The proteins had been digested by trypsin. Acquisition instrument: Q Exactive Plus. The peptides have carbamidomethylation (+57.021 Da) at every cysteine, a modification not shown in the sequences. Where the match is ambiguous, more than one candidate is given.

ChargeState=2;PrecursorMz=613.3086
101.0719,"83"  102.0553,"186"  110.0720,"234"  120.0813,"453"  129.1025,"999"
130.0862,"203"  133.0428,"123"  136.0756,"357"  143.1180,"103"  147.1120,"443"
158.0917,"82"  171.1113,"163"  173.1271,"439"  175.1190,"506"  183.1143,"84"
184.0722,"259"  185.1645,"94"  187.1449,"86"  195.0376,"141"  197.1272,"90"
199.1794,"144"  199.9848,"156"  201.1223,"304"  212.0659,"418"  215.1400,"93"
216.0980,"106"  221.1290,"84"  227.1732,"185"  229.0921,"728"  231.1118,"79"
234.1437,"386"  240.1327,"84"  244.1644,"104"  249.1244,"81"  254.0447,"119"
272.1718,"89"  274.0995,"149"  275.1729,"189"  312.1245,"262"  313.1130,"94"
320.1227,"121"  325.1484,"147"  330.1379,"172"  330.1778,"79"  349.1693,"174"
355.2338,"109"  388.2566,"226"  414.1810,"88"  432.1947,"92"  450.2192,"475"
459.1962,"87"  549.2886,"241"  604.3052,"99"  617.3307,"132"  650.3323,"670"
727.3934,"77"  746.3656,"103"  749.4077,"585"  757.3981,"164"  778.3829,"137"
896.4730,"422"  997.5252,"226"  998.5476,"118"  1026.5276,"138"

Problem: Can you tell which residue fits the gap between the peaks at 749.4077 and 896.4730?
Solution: Gap: 147.0653 | Match: phenylalanine (F) | Residue mass: 147.0684

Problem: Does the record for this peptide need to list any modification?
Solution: Negative.

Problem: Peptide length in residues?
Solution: 11 amino acid residues.

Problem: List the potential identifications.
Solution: NNTFVTVTDSK [very strong]

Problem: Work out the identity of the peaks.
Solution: Imm-F 120.0813 | y1-H2O 129.1025 | y1-NH3 130.0862 | y1 147.1120 | int(VT-CO) 173.1271 | int(VT) 201.1223 | b2-NH3 212.0659 | int(NT) 216.0980 | int(TF-CO) 221.1290 | b2 229.0921 | int(TF-H2O) 231.1118 | y2 234.1437 | int(TF) 249.1244 | b3-H2O 312.1245 | b3-NH3 313.1130 | b3 330.1379 | y3 349.1693 | y4 450.2192 | b4-H2O 459.1962 | y5 549.2886 | prec-H2O^2 604.3052 | y6 650.3323 | y7 749.4077 | y8 896.4730 | y9 997.5252

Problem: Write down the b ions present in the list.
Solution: b2 and b3.

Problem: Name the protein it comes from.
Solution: Small ribosomal subunit protein uS11m (NFD3, Q8VZT8), residues 203 to 213; the same sequence is also encoded elsewhere (other genes: 2).